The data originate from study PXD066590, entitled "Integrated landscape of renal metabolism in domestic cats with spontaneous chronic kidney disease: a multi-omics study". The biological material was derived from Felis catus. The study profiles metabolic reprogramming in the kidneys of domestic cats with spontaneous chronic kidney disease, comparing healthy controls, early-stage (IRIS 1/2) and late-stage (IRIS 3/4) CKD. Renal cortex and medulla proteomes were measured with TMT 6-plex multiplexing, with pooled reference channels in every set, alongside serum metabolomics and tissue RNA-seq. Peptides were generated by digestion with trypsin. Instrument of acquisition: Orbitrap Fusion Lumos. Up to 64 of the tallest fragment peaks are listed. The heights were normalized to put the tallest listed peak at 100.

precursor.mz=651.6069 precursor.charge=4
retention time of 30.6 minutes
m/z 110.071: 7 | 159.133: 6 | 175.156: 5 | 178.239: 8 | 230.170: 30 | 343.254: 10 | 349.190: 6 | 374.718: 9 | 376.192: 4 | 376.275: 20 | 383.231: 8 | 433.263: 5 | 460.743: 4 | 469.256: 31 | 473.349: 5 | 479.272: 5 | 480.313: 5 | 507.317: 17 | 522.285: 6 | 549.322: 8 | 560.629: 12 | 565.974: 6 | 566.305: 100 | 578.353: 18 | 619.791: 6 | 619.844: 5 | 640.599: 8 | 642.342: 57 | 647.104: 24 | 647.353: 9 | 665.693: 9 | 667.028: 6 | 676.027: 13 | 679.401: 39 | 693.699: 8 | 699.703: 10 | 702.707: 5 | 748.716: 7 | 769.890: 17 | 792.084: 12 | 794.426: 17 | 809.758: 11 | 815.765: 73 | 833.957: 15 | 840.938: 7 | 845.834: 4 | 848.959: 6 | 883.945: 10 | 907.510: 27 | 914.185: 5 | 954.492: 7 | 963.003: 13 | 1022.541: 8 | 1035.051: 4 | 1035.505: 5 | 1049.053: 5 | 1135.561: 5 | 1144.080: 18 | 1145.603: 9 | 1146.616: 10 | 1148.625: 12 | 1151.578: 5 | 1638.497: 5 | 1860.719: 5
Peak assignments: y1 (376.28), y2 (507.32), y3 (578.35), y4 (679.40), y5 (794.43), y6 (907.51), y7 (1022.54), y8 (1151.58), y11^2 (833.96), y14^3 (665.69), b1 (343.25), b2 (480.31), b4^2 (383.23), b6^2 (469.26), b11^2 (848.96), b11^3 (566.31), b13^2 (963.00), b13^3 (642.34), b14^3 (676.03), b15^2 (1049.05), b15^3 (699.70), b4-NH3^2 (374.72), b6-NH3^2 (460.74), b13-NH3^2 (954.49), precursor-H2O^4 (647.10), precursor-NH3^4 (647.35), imm H (110.07), tag ion (230.17)
Candidate: (+229.16)-LHERGDASK(+229.16)EDIDTAMK(+229.16) (prob. 99%)
PTMs: a TMT 6/10/11-plex tag on the N-terminus, a TMT 6/10/11-plex tag on K9 and a TMT 6/10/11-plex tag on K17; Calculated monoisotopic mass: 2602.3993 Da; Explained intensity: 61%; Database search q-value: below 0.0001; Species: Felis catus; Precursor neutral mass: 2602.398 Da; Order not shown by the fragments: G5-D6, A7-K9